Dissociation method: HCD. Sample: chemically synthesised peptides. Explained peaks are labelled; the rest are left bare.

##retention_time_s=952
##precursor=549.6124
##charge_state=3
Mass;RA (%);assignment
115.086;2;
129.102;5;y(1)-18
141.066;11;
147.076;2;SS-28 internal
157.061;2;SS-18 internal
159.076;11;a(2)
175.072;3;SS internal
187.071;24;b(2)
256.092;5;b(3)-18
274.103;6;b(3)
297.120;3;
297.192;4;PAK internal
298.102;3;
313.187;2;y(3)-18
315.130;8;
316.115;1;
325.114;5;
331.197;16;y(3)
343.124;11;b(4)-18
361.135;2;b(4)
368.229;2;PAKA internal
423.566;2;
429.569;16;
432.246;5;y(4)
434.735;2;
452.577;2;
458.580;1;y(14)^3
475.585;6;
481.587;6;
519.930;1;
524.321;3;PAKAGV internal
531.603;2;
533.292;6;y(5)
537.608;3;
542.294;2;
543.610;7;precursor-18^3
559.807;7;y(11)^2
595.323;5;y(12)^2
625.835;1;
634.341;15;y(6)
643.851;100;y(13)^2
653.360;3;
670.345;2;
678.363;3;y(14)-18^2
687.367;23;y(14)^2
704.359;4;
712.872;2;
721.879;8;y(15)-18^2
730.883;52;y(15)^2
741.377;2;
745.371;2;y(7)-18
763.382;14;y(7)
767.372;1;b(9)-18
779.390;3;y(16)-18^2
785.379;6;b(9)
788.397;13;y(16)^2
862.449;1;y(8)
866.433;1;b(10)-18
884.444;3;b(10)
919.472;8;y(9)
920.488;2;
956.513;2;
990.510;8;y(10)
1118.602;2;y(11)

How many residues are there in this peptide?
A total of 17 residues.

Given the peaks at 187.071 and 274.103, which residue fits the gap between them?
Delta = 87.032; match: serine (S) (residue mass 87.032).

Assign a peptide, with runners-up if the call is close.
1) ADSSPAKAGVETTTPSK [0.99]